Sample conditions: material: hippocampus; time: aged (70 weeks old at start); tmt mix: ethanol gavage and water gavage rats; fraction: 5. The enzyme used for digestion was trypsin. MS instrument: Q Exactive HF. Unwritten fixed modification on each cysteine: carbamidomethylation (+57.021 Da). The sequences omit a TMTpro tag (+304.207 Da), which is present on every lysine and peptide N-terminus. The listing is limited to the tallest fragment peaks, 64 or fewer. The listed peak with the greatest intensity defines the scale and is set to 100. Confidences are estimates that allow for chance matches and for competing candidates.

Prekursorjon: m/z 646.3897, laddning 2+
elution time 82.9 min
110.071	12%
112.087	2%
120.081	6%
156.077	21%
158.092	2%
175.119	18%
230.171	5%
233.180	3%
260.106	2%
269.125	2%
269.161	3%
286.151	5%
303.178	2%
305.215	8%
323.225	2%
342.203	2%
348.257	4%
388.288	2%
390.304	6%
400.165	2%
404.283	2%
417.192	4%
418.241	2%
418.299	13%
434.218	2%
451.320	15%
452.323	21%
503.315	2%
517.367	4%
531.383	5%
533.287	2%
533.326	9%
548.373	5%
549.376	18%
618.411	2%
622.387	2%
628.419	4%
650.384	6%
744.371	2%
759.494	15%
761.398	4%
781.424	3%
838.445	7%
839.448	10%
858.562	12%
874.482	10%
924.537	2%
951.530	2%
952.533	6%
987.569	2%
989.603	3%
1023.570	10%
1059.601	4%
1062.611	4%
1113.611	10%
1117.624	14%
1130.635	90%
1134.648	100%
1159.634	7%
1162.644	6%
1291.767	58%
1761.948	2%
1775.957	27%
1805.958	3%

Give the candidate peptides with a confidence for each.
IIDIVMQR (almost certain)

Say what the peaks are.
175.119  y1+
303.178  y2+
434.218  y3+
533.287  y4+
761.398  y6+
874.482  y7+
418.299  b1+
531.383  b2+
759.494  b4+
858.562  b5+
989.603  b6+
158.092  y1-NH3+
286.151  y2-NH3+
417.192  y3-NH3+
744.371  y6-NH3+
390.304  a1+
618.411  a3+
1291.767  p+
112.087  immonium R-NH3
305.215  whole tag

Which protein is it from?
Kinesin-like protein KIF21B (Kif21b, F1M5N7), residues 919 to 926.

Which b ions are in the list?
b1, b2, b4, b5 and b6.